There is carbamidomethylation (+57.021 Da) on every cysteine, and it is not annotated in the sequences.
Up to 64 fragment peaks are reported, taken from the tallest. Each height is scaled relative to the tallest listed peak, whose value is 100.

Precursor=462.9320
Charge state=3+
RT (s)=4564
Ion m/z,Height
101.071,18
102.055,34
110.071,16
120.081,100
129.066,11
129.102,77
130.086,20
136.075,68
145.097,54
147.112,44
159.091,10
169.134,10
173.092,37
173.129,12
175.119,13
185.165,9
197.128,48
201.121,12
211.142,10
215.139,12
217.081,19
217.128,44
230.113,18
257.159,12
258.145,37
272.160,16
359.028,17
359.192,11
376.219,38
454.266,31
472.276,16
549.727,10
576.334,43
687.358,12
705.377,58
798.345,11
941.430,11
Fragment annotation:
147.11	y1 +K
376.22	y3 +TQ
576.33	y5 +SL
705.38	y6 +E
173.09	b2 +TA
272.16	b3 +V
472.28	b5 +LS
129.10	y1-18
130.09	y1-17
257.16	y2-18
258.15	y2-17
359.19	y3-17
454.27	b5-18
145.10	a2
173.13	internal LS-28
197.13	internal LT-18
201.12	internal LS
211.14	internal PL
215.14	internal LT
217.08	internal ES
230.11	internal TQ
101.07	imm(Q)
102.06	imm(E)
Sequence: TAVLSPLESLTQK
Conf.: near certain, 99%
Close rivals: none close
Formula: C61H107N15O21
Precursor error: -1.7 ppm
Explained intensity: 66%
Backbone bonds with an ion: 7 of 12
Protein's organism: Streptococcus mutans
Order taken from the database: T1-A2, L4-S5, P6-L7, S9-L10, T11-Q12

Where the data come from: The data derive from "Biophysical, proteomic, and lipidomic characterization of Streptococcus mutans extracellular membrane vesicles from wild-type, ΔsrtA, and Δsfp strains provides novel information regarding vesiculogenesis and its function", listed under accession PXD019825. Taxon: Streptococcus mutans serotype C. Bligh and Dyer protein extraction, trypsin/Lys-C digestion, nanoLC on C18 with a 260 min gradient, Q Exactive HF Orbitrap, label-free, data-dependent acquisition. Experimental condition: material: cytoplasmic membrane; medium: Terleckyj defined medium; genotype: srtA deletion. Proteolysis was carried out with trypsin. Spectra from Q Exactive HF.